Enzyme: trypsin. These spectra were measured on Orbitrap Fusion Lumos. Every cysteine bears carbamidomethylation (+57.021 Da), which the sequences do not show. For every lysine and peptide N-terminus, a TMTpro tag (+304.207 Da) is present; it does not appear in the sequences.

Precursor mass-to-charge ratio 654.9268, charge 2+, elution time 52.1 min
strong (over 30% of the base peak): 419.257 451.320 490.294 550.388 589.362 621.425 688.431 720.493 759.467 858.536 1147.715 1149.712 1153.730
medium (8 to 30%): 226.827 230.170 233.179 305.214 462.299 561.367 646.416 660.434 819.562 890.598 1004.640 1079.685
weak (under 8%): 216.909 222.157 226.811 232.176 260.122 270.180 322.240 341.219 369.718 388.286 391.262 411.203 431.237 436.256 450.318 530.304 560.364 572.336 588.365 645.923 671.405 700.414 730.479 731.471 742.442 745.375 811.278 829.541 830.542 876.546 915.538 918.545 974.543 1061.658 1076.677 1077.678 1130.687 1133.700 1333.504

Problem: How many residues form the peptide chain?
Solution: It has 7 residues.

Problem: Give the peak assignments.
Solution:
y_1 451.320
y_2 550.388
y_3 621.425
y_4 720.493
y_5 819.562
y_6 890.598
b_1 419.257
b_2 490.294
b_3 589.362
b_4 688.431
b_5 759.467
b_6 858.536
b_3-NH3 572.336
b_4-NH3 671.405
b_5-NH3 742.442
a_1 391.262
a_2 462.299
a_3 561.367
a_4 660.434
a_5 731.471
a_6 830.542
parent-H2O++ 645.923
parent-NH3++ 646.416
int. AVV 270.180
int. AVVA 341.219
cleaved tag 305.214

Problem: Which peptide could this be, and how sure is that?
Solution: NAVVAVK
Match confidence: confident, 99%

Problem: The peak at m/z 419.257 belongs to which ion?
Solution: Assignment for m/z 419.257: b_1, i.e. the first residue (N), charge 1+.

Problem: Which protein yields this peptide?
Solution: FecR protein domain-containing protein (Bd2405, Q6MKI5), residues 192 to 198.